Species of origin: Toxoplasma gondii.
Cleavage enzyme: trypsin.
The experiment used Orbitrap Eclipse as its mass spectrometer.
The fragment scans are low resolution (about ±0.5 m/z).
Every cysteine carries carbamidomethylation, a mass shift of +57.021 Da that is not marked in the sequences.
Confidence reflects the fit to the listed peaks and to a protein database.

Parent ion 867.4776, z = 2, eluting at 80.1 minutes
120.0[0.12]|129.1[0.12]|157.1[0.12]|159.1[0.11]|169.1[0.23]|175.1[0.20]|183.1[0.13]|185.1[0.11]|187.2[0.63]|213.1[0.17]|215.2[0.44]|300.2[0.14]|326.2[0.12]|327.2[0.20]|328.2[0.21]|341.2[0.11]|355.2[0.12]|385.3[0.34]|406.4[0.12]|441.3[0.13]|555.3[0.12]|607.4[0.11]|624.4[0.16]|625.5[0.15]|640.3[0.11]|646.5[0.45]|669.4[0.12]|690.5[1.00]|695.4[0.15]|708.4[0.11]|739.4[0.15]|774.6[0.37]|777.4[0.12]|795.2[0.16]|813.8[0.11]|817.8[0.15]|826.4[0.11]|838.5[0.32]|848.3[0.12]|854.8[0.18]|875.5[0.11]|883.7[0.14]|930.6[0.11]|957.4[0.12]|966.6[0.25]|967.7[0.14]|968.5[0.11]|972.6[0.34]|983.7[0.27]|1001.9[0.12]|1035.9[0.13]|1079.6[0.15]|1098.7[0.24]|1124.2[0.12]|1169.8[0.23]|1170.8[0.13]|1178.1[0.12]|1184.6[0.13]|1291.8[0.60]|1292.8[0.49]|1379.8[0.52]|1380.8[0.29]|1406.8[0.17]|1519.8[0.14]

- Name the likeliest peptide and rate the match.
  VSPAPLADENELLPLR (confidence 99%)

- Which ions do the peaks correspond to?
  157.1 = y1-H2O+, 159.1 = a2+, 169.1 = b2-H2O+, 175.1 = y1+, 187.2 = b2+, 327.2 = a4+, 355.2 = b4+, 385.3 = y3+, 690.5 = y12++, 774.6 = y14++, 854.8 = y7+, 966.6 = y8-NH3+ or a10+, 983.7 = y8+, 1098.7 = y9+, 1169.8 = y10+, 1170.8 = y10+ isotope, 1379.8 = y12+, 1380.8 = y12+ isotope